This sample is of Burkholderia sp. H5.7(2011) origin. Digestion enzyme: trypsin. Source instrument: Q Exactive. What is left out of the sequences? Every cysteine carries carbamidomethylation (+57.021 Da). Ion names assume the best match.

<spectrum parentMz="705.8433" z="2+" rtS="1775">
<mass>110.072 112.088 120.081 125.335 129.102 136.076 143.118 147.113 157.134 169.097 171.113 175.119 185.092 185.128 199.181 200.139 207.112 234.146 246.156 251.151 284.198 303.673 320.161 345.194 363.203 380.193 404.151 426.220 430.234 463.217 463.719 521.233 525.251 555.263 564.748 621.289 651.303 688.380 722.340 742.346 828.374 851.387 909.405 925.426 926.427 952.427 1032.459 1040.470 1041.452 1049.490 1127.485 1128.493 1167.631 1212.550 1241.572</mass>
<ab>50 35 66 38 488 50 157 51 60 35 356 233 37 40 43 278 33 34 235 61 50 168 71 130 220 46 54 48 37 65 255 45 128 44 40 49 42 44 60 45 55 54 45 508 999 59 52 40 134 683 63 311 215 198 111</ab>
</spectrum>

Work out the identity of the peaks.
y1 +R: 175.119
y3 +NH: 426.220
y4 +E: 555.263
y6 +SW: 828.374
y7 +P: 925.426
y7^2: 463.217
y9 +SD: 1127.485
b2 +VA: 171.113
b3 +I: 284.198
a2: 143.118
imm. H: 110.072
imm. R-17: 112.088

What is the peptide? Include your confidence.
VAISDPSWENHR, 99%